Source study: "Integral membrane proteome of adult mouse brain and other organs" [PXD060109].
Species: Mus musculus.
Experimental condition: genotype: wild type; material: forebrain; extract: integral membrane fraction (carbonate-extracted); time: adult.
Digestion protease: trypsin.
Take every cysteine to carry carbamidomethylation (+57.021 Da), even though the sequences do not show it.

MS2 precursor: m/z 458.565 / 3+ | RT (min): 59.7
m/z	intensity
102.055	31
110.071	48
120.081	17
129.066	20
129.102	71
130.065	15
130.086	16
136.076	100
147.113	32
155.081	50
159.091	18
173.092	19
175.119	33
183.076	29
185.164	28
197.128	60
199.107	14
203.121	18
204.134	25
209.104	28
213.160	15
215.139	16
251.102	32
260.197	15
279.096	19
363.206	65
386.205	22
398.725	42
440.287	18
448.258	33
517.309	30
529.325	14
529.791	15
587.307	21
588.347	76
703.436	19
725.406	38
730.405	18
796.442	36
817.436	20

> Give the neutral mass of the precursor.
Taking the proton mass 1.00728 off the m/z and then multiplying by 3 gives 1372.673 Da.

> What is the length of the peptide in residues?
The peptide has 12 residues.

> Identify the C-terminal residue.
Arginine, written R.

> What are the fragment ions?
* 102.055 = a1
* 110.071 = H immonium
* 136.076 = Y immonium
* 173.092 = a2
* 175.119 = y1
* 183.076 = b2-H2O
* 209.104 = internal AH
* 251.102 = internal DY-CO
* 279.096 = internal DY
* 363.206 = y6 2+
* 398.725 = y7 2+
* 448.258 = y8 2+
* 517.309 = y4
* 529.791 = y9 2+
* 587.307 = y10 2+
* 588.347 = y5
* 725.406 = y6
* 796.442 = y7

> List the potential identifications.
EADYVAHATQLR
Confidence in the match: 99%
Other possibilities: none close